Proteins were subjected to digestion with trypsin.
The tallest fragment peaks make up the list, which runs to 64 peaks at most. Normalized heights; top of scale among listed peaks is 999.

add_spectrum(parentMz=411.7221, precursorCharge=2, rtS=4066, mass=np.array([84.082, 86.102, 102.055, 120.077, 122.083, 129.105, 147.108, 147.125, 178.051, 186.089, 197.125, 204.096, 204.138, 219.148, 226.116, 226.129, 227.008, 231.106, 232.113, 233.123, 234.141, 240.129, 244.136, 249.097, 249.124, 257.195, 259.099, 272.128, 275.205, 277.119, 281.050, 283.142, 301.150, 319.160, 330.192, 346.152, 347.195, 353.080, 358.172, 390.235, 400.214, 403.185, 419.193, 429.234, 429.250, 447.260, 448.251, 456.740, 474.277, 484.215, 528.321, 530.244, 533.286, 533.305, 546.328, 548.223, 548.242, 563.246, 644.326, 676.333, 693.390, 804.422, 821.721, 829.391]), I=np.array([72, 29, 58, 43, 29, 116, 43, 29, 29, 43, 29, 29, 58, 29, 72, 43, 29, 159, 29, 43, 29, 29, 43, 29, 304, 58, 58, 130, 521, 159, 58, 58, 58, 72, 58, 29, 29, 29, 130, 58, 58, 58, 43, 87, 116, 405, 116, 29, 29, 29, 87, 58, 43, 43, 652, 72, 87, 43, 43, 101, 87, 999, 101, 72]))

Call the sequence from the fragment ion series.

The precursor m/z of 411.7221 at charge 2+ translates to a neutral mass of 821.430 Da.

Stepping through the y ions from the C-terminus, beginning from water plus a proton (19.018):
y1 147.108: +128.090 = K
y2 275.205: +128.097 = K
y3 390.235: +115.030 = D
y4 447.260: +57.025 = G
y5 546.328: +99.068 = V
y6 693.390: +147.062 = F
Delta (MH+ - last y): 129.05 = E

The b ladder begins at 1.007 (a proton) and is read from the N-terminus:
b2 277.119: +276.112 = a gap consistent with E + F
b? 548.242: +271.123 = a gap consistent with D + R
b? 676.333: +128.091 = K
Mass difference, last b ion to MH+ minus H2O: 128.09 = K

The spectrum is assigned to EFVGDKK, calculated mass 821.428 Da.

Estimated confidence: very strong, 99%
Annotated peaks:
84.082,imm(K-17)
102.055,a1
129.105,y1-18
147.108,y1
249.124,a2
257.195,y2-18
259.099,b2-18
272.128,VGD internal
275.205,y2
277.119,b2
301.150,GDK internal
347.195,y6^2
358.172,b3-18
390.235,y3
400.214,VGDK internal
419.193,FVGD internal
429.250,y4-18
447.260,y4
528.321,y5-18
530.244,b5-18
546.328,y5
548.242,b5
676.333,b6
693.390,y6